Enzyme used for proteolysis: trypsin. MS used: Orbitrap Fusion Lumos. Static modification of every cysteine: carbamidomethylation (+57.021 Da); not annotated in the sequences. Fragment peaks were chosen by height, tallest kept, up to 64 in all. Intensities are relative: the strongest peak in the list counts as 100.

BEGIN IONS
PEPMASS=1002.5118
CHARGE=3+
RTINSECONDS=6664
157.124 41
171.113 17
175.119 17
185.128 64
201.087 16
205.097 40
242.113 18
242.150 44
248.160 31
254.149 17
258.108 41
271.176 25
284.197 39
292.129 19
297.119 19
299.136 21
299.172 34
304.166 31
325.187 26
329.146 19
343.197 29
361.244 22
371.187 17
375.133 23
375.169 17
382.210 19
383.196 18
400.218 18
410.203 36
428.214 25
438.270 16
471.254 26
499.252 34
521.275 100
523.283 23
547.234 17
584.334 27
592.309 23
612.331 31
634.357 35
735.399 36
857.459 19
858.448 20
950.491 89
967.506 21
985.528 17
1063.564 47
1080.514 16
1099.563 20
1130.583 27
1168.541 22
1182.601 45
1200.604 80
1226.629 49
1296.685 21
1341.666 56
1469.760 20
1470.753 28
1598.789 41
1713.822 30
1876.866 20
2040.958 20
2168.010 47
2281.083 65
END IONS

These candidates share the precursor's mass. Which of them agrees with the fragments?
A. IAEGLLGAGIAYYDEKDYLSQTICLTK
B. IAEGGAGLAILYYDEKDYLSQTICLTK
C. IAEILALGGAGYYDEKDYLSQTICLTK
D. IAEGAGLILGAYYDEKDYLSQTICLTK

Result: D, IAEGAGLILGAYYDEKDYLSQTICLTK.

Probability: 0.99
Matched peaks: 171.11 = int(GL); 185.13 = b(2); 201.09 = int(AE); 242.15 = int(AGL); 248.16 = y(2); 258.11 = int(AEG); 284.20 = int(GLI); 292.13 = int(GAY); 299.17 = int(GAGL); 329.15 = int(AEGA); 343.20 = a(4); 361.24 = y(3); 371.19 = b(4); 375.17 = int(TIC); 471.25 = a(6); 499.25 = b(6); 521.28 = y(4); 523.28 = y(9)-H2O++; 584.33 = a(7); 612.33 = b(7); 634.36 = y(5); 735.40 = y(6); 950.49 = y(8); 1063.56 = y(9); 1226.63 = y(10); 1341.67 = y(11); 1469.76 = y(12); 1470.75 = y(12) M+1; 1598.79 = y(13); 1713.82 = y(14); 1876.87 = y(15); 2168.01 = y(18); 2281.08 = y(19)